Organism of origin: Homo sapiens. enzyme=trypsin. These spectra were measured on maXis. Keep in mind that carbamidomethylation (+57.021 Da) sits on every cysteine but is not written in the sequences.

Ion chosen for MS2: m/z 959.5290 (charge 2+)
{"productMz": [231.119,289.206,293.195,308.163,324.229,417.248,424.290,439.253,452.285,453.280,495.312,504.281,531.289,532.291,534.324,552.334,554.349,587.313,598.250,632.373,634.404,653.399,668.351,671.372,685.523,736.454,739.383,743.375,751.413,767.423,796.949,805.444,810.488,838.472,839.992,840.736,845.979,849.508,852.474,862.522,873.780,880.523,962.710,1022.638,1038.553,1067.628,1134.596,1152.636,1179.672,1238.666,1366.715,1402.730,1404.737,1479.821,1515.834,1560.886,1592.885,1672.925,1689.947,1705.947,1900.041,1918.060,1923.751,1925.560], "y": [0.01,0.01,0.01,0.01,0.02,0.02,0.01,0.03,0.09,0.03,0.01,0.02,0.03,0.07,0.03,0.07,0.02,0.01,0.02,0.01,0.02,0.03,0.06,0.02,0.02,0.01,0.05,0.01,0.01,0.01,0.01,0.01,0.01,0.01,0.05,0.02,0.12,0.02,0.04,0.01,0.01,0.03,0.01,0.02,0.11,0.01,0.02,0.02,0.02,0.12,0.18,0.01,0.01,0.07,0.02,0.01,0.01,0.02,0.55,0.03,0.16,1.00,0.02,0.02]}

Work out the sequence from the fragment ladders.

Precursor record: m/z 959.5290 | charge 2+ | neutral mass 1917.043 Da.

y ladder (C-terminus first), start = water + proton (19.018):
y(n) 417.248: +398.230 = a gap, left open
y(n) 531.289: +114.041 = N
y(n) 668.351: +137.062 = H
y(n) 739.383: +71.032 = A
y(n) 852.474: +113.091 = L/I
y(n) 1038.553: +186.079 = W
y(n) 1238.666: +200.113 = possibly L/I + S, or T + V (order not shown)
y(n) 1366.715: +128.049 = Q
y(n) 1592.885: +226.170 = tentatively L/I + L/I
y(n) 1689.947: +97.062 = P
Delta mass, final y ion to intact peptide (MH+): 228.10 = possibly D + L/I, or E + V, or M + P, or N + N (order not shown)

b series, N-terminal residue first, counted from a proton (1.007):
b(n) 439.253: +438.246 = a gap, left open
b(n) 552.334: +113.081 = L/I
b(n) 767.423: +215.089 = possibly N + T, or Q + S (order not shown)
b(n) 880.523: +113.100 = L/I
b(n) 1179.672: +299.149 = possibly L/I + W (order not shown)

Given the precursor mass, the b ion at 439.253 and the y ion at 1592.885 break bonds that are 113.08 apart: L/I
Given the precursor mass, the b ion at 767.423 and the y ion at 1238.666 break bonds that are 87.03 apart: S

Together the steps give <228.10>PLLQSLWLAHN<398.230>, with each open stretch written as its mass. Read L as L or I.

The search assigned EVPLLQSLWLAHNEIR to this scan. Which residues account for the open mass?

- EV: calculated 228.111, observed 228.10
- EIR: calculated 398.228, observed 398.230
Its calculated mass is 1917.047 Da, and the precursor gives 1917.043.

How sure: very strong
Identified fragments: b3-H2O = 308.16, int(PLL) = 324.23, y3 = 417.25, b4 = 439.25, int(PLLQ) = 452.29, y4 = 531.29, b5-H2O = 534.32, b5 = 552.33, y5 = 668.35, y6 = 739.38, b13++ = 751.41, b7 = 767.42, y13++ = 796.95, y7 = 852.47, b8 = 880.52, y8 = 1038.55, y9-NH3 = 1134.60, b10 = 1179.67, y10 = 1238.67, y11 = 1366.72, y12 = 1479.82, y13 = 1592.89, y14-NH3 = 1672.93, y14 = 1689.95, precursor = 1918.06